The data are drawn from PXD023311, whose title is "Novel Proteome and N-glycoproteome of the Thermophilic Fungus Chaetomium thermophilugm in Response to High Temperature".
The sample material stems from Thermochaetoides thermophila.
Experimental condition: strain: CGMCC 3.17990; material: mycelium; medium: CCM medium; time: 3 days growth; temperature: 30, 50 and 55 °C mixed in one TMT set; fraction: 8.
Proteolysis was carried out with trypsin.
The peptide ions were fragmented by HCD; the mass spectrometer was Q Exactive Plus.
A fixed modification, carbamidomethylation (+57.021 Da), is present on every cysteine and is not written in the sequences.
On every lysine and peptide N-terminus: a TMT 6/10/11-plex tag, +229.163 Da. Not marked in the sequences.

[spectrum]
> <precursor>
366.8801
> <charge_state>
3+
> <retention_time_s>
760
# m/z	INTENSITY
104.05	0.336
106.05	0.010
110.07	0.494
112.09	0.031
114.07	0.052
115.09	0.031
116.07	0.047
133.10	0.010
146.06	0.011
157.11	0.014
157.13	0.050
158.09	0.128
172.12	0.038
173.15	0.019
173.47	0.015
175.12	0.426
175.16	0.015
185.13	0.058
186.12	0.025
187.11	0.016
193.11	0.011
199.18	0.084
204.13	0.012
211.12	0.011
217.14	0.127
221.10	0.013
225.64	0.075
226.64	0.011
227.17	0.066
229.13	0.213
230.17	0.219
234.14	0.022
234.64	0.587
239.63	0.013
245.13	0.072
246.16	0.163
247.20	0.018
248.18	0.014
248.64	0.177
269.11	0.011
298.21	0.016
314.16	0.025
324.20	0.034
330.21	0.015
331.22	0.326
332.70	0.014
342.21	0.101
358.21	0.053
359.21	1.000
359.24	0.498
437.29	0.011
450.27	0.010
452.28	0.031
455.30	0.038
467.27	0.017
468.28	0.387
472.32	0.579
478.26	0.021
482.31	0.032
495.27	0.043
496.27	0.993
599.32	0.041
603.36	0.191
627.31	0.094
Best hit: EHMLLAR
Conf.: 99%
Close rivals: none
PTMs: only the fixed ones
Precursor error: -3.1 ppm
Matched intensity: 84%
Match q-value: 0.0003
Measured neutral mass: 1097.618 Da
Peak labels: 104.05 [Imm-M] | 110.07 [Imm-H] | 112.09 [Imm-R-NH3] | 157.11 [y1-H2O+] | 157.13 [int LA-CO] | 158.09 [y1-NH3+] | 175.12 [y1+] | 185.13 [int LA] | 199.18 [int LL-CO] | 217.14 [int ML-CO] | 227.17 [int LL] | 229.13 [y2-NH3+] | 230.17 [cleaved tag] | 239.63 [b2-H2O++] | 245.13 [int ML] | 246.16 [y2+] | 248.64 [b2++] | 269.11 [int HM] | 298.21 [int LLA] | 314.16 [b3++] | 331.22 [a1+] | 342.21 [y3-NH3+] | 359.21 [b1+] | 359.24 [y3+] | 455.30 [y4-NH3+] | 468.28 [a2+] | 472.32 [y4+] | 478.26 [b2-H2O+] | 496.27 [b2+] | 599.32 [a3+] | 603.36 [y5+] | 627.31 [b3+]